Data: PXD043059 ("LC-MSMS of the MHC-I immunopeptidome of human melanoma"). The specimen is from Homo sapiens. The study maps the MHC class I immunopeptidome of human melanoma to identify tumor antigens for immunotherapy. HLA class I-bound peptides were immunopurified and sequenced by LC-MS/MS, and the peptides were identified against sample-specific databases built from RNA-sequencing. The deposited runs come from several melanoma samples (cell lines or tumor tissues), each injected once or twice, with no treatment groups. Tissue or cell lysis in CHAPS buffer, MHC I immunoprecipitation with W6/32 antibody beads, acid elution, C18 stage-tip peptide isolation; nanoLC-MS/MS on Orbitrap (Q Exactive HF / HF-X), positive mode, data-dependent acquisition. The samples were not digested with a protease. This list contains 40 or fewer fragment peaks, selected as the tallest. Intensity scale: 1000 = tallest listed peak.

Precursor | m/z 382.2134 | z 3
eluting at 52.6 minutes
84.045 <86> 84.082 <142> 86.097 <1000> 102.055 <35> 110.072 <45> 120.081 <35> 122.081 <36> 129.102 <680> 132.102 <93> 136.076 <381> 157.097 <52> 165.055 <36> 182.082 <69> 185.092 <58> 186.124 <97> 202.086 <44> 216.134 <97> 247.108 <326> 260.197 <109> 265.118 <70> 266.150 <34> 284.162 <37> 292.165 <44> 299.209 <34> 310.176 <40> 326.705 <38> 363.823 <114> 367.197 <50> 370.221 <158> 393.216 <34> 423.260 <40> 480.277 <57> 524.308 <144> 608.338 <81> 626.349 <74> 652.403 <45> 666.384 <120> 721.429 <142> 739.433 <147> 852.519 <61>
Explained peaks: immonium L/I (86.097) | immonium Y (136.076) | y6^2+ (370.221) | y6 (739.433) | y4 (524.308) | immonium K-NH3 (84.082) | y6-H2O (721.429) | y2 (260.197) | int SK (216.134) | y1 (132.102) | immonium E-H2O (84.045) | a2 (265.118) | y7 (852.519) | y5 (652.403) | int YK (292.165) | y3 (423.260) | y5^2+ (326.705) | a1 (102.055) | int KTY (393.216)
Plausible peptides:
* EYISKTYKI: 99%
PTMs: none
Chemical formula: C54H85N11O16
Calculated monoisotopic mass: 1143.6176 Da
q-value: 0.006
Protein: Nucleolar GTP-binding protein 2 (GNL2, Q13823)
Residues: 404-412
Organism: Homo sapiens
Precursor neutral mass: 1143.618 Da